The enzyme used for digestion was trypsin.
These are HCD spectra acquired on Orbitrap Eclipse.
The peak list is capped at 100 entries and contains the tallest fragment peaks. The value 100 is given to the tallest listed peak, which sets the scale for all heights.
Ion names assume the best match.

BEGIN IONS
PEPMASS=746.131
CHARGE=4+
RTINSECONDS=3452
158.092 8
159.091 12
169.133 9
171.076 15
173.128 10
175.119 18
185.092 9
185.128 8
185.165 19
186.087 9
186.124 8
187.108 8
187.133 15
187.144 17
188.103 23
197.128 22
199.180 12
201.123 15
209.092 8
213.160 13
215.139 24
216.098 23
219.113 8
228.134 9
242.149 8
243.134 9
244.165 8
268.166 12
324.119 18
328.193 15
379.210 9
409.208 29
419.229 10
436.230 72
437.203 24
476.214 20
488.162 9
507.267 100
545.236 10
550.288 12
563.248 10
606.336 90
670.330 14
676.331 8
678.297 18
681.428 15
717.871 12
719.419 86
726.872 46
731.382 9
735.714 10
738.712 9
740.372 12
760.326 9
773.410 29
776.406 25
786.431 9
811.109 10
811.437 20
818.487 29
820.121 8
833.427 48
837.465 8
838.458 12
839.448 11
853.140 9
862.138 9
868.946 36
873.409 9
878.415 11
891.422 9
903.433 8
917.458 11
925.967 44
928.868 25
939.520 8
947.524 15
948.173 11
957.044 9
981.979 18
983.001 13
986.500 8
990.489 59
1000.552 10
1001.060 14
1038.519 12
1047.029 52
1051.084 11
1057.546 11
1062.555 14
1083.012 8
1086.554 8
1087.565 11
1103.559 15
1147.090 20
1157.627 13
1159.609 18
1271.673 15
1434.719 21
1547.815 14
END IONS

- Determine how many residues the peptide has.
  27 residues in total.

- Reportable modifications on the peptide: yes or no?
  No modifications to list.

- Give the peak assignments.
  158.092 [y1-NH3] | 175.119 [y1] | 187.144 [a2] | 197.128 [b2-H2O] | 215.139 [b2] | 228.134 [VAG internal] | 268.166 [b3-H2O] | 379.210 [y3] | 419.229 [TAFV internal] | 436.230 [y4] | 488.162 [EEND internal] | 507.267 [y5] | 606.336 [y6] | 717.871 [b13²⁺] | 719.419 [y7] | 818.487 [y8] | 947.524 [y9] | 1062.555 [y10] | 1157.627 [b11] | 1271.673 [b12] | 1547.815 [b14]

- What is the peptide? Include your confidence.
  1. ITAFVPRDGSLNYIEENDEVLVAGFGR [99%]

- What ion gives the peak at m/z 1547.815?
  m/z 1547.815 is labelled b14, which refers to the first 14 residues (ITAFVPRDGSLNYI), charge 1+.

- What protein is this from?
  Small ribosomal subunit protein uS12 (RpS23, Q8T3U2), residues 81 to 107.